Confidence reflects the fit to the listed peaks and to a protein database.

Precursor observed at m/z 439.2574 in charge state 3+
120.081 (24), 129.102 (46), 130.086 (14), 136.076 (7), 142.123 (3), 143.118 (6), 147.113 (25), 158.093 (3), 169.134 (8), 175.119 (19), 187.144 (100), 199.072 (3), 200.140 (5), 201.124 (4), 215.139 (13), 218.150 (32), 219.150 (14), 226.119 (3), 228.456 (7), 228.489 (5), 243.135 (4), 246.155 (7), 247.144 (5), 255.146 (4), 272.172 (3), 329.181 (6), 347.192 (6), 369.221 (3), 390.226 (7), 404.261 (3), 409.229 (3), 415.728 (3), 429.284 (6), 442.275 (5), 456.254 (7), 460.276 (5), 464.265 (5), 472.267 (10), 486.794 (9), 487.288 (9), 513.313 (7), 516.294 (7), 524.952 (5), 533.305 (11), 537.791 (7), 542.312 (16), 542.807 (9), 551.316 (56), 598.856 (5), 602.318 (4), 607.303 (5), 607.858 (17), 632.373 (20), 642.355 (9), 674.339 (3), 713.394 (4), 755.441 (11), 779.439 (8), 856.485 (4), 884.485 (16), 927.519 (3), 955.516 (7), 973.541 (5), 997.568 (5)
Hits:
1) TLEDRLKIEAK, 99%
PTMs: none | Calculated mass: 1314.7507 Da | Error: -0.3 ppm | Explained intensity: 56% | Bonds covered: 8 of 10 | Protein: Nucleolar protein 10 (NOL10, Q9BSC4) | Location: 617-627 | Taxon: Homo sapiens | Measured neutral mass: 1314.750 Da | Order taken from the database: R5-K7
Matched peaks:
147.11  y1 +K
218.15  y2 +A
347.19  y3 +E
460.28  y4 +I
429.28  y7^2 +RLK
486.79  y8^2 +D
551.32  y9^2 +E
607.86  y10^2 +L
215.14  b2 +TL
856.49  b7
129.10  y1-H2O
130.09  y1-NH3
200.14  y2-H2O
201.12  y2-NH3
329.18  y3-H2O
542.31  y9-H2O^2
542.81  y9-NH3^2
598.86  y10-H2O^2
187.14  a2
243.14  int LE
513.31  int DRLK

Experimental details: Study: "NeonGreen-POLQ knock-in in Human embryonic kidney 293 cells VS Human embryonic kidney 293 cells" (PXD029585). The sample is from Homo sapiens. Recorded for this sample: strain: HEK-293T; material: nuclear extract; extract: mNeonGreen-Trap immunoprecipitation. Enzyme used for proteolysis: trypsin. Instrument: Orbitrap Exploris 480 (fragmentation by HCD).